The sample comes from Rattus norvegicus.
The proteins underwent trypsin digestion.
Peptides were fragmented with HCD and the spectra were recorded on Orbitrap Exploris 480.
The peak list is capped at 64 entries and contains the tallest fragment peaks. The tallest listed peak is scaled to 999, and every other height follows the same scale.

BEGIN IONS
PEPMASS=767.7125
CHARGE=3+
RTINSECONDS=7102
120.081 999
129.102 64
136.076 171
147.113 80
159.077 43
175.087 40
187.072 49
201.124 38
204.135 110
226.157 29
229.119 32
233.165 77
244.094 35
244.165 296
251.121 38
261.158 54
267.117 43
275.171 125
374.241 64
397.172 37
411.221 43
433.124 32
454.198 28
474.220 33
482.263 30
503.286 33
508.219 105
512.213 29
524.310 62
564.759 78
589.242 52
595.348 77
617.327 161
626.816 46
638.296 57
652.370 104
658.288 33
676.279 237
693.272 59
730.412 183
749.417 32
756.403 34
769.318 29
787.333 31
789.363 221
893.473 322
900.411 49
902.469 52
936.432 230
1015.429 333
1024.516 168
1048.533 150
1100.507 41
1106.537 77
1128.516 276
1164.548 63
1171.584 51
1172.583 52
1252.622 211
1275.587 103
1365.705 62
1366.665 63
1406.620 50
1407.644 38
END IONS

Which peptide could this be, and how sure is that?
IPEALAGPPSDFGLFLSDDDPK [confident, 99%]

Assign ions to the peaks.
y(1) (147.113); y(2) (244.165); y(4) (474.220); y(5) (589.242); y(6) (676.279); y(7) (789.363); y(8) (936.432); y(10) (1106.537); b(4) (411.221); b(5) (524.310); b(6) (595.348); b(7) (652.370); b(8) (749.417); b(11) (1048.533); b(13) (1252.622); b(14) (1365.705); y(1)-H2O (129.102); y(2)-H2O (226.157); internal LS (201.124); internal LF-CO (233.165); internal LF (261.158); internal PPSD (397.172); internal SDDD (433.124); internal PEALA (482.263); imm. F (120.081)

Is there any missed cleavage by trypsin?
Missed cleavages: none.

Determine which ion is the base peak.
m/z 120.081 is imm. F: the immonium ion of phenylalanine.

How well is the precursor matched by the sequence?
We calculate m/z 767.7144, so the error is -2.4 ppm.